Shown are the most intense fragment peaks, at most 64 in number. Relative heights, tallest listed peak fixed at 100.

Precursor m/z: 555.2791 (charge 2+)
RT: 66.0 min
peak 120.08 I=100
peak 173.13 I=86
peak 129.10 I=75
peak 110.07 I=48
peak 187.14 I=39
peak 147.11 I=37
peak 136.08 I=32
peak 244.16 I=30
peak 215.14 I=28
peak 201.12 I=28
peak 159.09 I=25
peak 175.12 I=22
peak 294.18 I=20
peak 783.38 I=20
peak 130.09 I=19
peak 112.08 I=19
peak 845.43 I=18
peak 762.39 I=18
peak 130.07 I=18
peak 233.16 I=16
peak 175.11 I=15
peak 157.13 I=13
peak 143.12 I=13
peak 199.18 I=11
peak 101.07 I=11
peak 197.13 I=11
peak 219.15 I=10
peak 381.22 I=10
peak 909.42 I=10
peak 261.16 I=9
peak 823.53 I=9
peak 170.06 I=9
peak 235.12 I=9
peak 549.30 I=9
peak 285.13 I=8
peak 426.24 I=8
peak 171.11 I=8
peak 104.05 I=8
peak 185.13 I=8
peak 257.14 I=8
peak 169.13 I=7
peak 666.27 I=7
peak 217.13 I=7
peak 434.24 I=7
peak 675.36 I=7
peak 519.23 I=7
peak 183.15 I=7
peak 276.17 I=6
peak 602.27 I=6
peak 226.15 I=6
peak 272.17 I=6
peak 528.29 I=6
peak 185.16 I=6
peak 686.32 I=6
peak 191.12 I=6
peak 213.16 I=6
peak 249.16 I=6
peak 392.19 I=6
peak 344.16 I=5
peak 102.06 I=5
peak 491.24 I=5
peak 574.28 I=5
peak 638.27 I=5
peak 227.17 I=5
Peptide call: SIM(+15.99)SFFHPK
Reliability: 99%
PTMs: oxidation on M3; Chemical formula: C52H76N12O13S; Calculated mass: 1108.5376 Da; Mass error: +5.5 ppm; Cleavages seen: 7 of 8; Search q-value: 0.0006; Source protein: DNA ligase 1 (LIG1, P18858); Location: 4-12; Organism: Homo sapiens; Measured neutral mass: 1108.544 Da
Fragment annotation:
- 104.05: imm. M
- 110.07: imm. H
- 120.08: imm. F
- 129.10: y1-H2O
- 130.09: y1-NH3
- 147.11: y1
- 173.13: a2
- 201.12: b2
- 226.15: y2-H2O
- 244.16: y2
- 381.22: y3
- 519.23: int. SFFH
- 528.29: y4
- 675.36: y5
- 762.39: y6
- 845.43: y7-CH4SO
- 909.42: y7

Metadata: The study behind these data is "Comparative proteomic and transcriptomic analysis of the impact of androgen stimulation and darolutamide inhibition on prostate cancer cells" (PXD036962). The biological material was derived from Homo sapiens. Sample details: strain: VCaP; material: prostate cancer cell line. The peptides come from proteins digested with trypsin. Fragmentation was carried out by HCD, with Q Exactive Plus as the instrument.